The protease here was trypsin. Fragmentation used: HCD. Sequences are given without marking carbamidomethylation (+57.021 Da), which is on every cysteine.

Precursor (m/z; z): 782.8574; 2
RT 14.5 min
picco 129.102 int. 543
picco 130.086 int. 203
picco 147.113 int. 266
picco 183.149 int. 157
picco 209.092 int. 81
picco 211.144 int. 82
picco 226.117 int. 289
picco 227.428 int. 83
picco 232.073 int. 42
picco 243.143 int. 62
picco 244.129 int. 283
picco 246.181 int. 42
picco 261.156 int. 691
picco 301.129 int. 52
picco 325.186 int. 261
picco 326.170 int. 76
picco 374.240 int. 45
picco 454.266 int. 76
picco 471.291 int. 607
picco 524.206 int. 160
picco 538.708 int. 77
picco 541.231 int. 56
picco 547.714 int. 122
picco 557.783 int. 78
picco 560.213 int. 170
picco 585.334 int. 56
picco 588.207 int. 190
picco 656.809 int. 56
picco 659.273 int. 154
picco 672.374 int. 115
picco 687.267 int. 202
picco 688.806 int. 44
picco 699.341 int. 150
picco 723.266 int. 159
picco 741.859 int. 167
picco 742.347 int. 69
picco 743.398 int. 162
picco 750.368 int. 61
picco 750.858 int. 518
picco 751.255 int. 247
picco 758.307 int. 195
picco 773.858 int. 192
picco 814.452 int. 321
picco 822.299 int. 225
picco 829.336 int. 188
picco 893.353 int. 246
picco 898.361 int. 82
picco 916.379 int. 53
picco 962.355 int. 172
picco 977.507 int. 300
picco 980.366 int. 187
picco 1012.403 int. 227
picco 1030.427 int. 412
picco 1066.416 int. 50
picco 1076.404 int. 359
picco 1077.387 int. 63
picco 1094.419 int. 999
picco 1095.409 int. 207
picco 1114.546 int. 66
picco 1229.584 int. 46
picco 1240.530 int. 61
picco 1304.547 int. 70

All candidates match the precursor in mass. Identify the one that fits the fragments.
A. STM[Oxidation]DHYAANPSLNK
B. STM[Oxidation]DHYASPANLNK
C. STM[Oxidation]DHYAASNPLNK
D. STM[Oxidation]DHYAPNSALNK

C, STM[Oxidation]DHYAASNPLNK.

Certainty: 0.99
Identified fragments:
y1: 147.113
y2: 261.156
y3: 374.240
y4: 471.291
y5: 585.334
y6: 672.374
y7: 743.398
y8: 814.452
y9: 977.507
y10: 1114.546
y10^2: 557.783
y11: 1229.584
y12^2: 688.806
b5: 588.207
b7: 822.299
b8: 893.353
b9: 980.366
b10: 1094.419
b10^2: 547.714
b12: 1304.547
y1-H2O: 129.102
y1-NH3: 130.086
y2-H2O: 243.143
y2-NH3: 244.129
y4-NH3: 454.266
b5-CH4SO: 524.206
b6-CH4SO: 687.267
b7-CH4SO: 758.307
b9-CH4SO: 916.379
b9-H2O: 962.355
b10-H2O: 1076.404
b10-NH3: 1077.387
b10-H2O^2: 538.708
a5: 560.213
precursor-CH4SO^2: 750.858
precursor-H2O^2: 773.858
int. PL-CO: 183.149
int. PL: 211.144
int. HY: 301.129
int. NPL: 325.186